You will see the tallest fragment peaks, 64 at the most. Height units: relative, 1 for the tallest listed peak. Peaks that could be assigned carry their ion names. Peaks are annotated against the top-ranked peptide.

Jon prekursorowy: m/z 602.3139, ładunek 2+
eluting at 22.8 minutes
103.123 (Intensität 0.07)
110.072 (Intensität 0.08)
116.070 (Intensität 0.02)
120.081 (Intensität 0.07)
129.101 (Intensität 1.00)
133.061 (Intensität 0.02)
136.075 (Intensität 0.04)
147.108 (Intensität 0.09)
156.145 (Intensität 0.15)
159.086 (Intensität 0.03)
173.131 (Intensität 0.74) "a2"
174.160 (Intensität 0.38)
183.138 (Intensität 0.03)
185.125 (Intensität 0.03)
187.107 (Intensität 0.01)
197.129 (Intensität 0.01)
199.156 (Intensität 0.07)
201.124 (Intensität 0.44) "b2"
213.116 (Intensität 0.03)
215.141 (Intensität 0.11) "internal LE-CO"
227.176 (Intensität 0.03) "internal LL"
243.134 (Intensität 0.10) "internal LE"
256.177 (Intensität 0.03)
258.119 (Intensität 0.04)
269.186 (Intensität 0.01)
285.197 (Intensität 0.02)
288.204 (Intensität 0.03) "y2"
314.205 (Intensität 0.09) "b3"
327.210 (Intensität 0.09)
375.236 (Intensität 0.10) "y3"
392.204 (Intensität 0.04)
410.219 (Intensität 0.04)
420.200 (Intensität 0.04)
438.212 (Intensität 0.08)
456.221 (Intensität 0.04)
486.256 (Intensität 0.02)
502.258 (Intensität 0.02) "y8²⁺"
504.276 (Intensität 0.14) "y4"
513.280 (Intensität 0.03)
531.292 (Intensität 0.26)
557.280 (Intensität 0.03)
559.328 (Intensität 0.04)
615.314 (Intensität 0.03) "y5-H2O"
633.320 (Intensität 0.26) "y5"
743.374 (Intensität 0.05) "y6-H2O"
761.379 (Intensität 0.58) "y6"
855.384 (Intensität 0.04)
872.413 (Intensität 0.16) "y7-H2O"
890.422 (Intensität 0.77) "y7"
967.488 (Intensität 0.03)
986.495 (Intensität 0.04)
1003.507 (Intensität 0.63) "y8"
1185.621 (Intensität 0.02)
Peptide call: SLLEQEESLR
Reliability: 99%
PTMs: none; Elemental formula: C50H86N14O20; Cleavages seen: 7 of 9; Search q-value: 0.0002

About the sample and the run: Enzymatic digestion was performed using trypsin.